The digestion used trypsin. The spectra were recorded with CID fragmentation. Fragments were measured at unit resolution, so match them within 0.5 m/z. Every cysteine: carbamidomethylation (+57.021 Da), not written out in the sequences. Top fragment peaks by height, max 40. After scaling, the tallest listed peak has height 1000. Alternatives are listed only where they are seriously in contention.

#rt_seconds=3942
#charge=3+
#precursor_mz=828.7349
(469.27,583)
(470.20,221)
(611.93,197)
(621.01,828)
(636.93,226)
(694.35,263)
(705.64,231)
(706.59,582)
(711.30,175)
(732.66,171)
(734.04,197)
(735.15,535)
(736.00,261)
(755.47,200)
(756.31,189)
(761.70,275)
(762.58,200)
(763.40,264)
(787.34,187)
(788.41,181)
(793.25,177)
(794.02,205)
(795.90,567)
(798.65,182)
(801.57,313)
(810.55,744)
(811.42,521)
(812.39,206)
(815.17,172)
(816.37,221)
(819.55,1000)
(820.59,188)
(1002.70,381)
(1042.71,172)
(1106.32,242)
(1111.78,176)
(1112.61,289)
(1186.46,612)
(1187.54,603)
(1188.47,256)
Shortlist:
1. VPGFGVITNIVN(deam)GGIECGHGQDSR | tentative, 55%
Peak annotations: 636.93 -> y12^2; 694.35 -> y13^2; 795.90 -> y23^3; 1042.71 -> y20^2